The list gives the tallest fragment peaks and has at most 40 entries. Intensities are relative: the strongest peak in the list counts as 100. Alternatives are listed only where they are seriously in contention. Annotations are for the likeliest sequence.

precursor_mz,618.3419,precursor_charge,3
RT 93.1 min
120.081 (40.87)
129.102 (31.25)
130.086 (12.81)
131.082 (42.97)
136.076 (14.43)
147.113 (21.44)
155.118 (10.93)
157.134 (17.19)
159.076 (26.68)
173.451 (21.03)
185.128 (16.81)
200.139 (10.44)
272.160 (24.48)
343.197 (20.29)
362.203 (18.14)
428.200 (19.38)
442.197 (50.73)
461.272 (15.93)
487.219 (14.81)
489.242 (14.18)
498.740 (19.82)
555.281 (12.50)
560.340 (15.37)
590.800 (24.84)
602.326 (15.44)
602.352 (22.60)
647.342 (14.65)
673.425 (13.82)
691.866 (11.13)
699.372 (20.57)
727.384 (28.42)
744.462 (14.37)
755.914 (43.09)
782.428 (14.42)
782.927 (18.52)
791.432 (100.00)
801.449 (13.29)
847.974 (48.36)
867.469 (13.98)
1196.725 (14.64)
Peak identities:
  147.113 y1 +K
  362.203 y3 +SQ
  461.272 y4 +V
  560.340 y5 +V
  673.425 y6 +L
  744.462 y7 +A
  699.372 y12(2+)
  755.914 y13(2+) +I
  791.432 y14(2+) +A
  847.974 y15(2+) +I
  159.076 b2 +SA
  272.160 b3 +I
  343.197 b4 +A
  129.102 y1-18
  130.086 y1-17
  782.428 y14-18(2+)
  131.082 a2
  157.134 int. AI-28
  185.128 int. AI
  136.076 immonium Y
  782.927 y14-18(2+) isotope
Best hit: SAIAIYPELLALVVSQK + a calcium ion in place of two protons (+37.947 Da) (site open)
Estimated confidence: high
Other contenders: none in contention

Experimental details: The study's record names Sulfurospirillum multivorans and Sulfurospirillum cavolei NBRC 109482. Digested with trypsin. The instrument was Orbitrap Fusion, and the fragmentation method was HCD.